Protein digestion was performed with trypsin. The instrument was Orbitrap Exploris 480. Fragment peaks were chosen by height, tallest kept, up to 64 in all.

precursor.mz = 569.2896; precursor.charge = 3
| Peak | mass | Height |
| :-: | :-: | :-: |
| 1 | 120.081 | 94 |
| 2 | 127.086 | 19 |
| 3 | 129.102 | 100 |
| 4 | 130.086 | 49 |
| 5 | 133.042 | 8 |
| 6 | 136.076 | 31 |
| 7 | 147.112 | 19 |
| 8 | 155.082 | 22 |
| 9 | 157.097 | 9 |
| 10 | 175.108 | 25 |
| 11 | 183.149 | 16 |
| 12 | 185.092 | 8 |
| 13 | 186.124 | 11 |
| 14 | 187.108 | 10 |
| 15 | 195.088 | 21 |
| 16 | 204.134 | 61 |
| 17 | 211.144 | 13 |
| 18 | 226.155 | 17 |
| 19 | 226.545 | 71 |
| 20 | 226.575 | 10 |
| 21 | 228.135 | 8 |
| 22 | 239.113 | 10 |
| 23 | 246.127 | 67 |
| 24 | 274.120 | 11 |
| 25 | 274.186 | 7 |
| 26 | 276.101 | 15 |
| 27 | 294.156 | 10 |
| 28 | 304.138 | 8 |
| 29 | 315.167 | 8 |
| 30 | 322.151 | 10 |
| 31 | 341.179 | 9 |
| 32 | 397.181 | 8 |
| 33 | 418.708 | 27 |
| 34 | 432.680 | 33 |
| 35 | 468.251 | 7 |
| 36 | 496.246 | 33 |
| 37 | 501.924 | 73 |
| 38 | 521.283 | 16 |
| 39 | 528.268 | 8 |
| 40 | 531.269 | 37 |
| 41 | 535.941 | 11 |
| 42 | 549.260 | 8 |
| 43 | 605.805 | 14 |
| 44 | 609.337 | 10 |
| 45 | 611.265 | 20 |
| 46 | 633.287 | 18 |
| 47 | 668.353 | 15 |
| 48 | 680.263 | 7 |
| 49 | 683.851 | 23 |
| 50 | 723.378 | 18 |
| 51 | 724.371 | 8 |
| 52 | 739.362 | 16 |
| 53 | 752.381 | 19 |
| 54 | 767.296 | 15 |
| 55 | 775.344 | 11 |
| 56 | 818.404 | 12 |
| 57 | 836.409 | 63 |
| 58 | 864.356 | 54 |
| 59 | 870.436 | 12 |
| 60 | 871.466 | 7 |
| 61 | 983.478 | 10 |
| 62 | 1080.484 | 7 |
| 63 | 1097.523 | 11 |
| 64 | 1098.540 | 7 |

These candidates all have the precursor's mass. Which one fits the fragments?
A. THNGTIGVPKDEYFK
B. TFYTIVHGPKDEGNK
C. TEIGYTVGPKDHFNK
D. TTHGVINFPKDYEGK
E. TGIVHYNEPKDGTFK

D

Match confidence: near certain, 99%
Ions assigned: y1-H2O 129.102, F immonium 120.081, y13(3+) 501.924, y7 836.409, y2 204.134, y1-NH3 130.086, b5 496.246, Y immonium 136.076, y7(2+) 418.708, a2 175.108, y12(2+) 683.851, internal HG 195.088, y5 611.265, y13(2+) 752.381, y1 147.112, b7 723.378, internal PKDYE 633.287, internal PK 226.155, y6 739.362, b11(2+) 605.805, b8 870.436, y7-H2O 818.404, y2-H2O 186.124, y9 1097.523, internal HGV 294.156, b3-H2O 322.151, y8 983.478, b6 609.337, y2-NH3 187.108, internal TH 239.113, internal GV 157.097, internal PKD 341.179, b2-H2O 185.092, b4 397.181, y9(2+) 549.260, internal IN 228.135, y3-H2O 315.167, y9-NH3 1080.484